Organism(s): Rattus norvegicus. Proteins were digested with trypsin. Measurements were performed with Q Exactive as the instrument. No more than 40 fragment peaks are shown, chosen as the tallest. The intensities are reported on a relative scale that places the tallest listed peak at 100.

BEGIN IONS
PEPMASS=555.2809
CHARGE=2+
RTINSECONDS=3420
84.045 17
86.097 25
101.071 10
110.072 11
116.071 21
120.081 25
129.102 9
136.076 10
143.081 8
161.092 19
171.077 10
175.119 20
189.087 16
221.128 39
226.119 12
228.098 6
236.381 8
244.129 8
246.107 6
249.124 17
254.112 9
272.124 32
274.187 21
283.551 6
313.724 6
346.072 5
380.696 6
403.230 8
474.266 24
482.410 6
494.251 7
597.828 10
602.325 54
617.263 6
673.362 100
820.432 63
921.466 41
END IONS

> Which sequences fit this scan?
STTFAQAEVR [0.99]

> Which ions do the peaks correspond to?
  673.362 y6+
  820.432 y7+
  602.325 y5+
  221.128 int. TF-CO
  272.124 b3-H2O+
  120.081 immonium F
  474.266 y4+
  274.187 y2+
  175.119 y1+
  161.092 a2+
  84.045 immonium E-H2O
  249.124 int. TF
  189.087 b2+
  171.077 b2-H2O+
  101.071 immonium Q
  403.230 y3+

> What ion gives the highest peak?
For m/z 673.362, the assignment is y6+: the last 6 residues (AQAEVR), charge 1+.

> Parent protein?
Leucine-rich PPR motif-containing protein, mitochondrial (Lrpprc, Q5SGE0), residues 503 to 512.